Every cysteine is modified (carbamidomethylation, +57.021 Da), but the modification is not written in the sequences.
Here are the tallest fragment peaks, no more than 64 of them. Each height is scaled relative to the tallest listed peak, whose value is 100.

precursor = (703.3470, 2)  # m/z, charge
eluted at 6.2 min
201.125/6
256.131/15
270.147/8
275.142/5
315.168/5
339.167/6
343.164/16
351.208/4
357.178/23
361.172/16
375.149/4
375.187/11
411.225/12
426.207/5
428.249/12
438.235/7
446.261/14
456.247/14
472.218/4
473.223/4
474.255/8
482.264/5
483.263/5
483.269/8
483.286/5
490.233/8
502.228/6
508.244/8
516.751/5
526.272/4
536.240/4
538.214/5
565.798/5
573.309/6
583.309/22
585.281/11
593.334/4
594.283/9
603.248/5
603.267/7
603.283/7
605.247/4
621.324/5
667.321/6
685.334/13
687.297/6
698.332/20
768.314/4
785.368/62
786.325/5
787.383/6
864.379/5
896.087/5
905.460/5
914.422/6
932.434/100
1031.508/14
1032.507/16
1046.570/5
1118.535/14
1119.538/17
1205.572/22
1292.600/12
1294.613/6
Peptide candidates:
1. ISSSVFSDTAYTK (99%)
Precursor error: +1.5 ppm
Explained intensity: 64%
Backbone bonds with an ion: 10 of 12
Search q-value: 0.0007
Protein match: Uncharacterized protein (Cthe_2806, A3DJ76)
Observed mass: 1404.679 Da
Ion assignments:
- y8, 932.434
- y7, 785.368
- b4-H2O, 357.178
- y5, 583.309
- y11, 1205.572
- y6, 698.332
- y10 isotope, 1119.538
- SSSV internal, 361.172
- y9 isotope, 1032.507
- a5, 446.261
- y10, 1118.535
- y9, 1031.508
- b5-H2O, 456.247
- y12, 1292.600
- y3, 411.225
- b4, 375.187
- y11-H2O^2, 594.283
- b3-H2O, 270.147
- b5, 474.255
- y11^2, 603.283
- b2, 201.125
- y8-H2O, 914.422
- y4, 482.264
- b6, 621.324
- SDTA internal, 375.149

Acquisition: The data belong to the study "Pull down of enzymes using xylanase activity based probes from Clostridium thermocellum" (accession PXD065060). In terms of species, the sample is from Acetivibrio thermocellus DSM 2360. Recorded for this sample: strain: DSM 2360; material: secretome; medium: MTC medium with cellobiose. Proteins were digested with trypsin. Acquisition was done on timsTOF HT.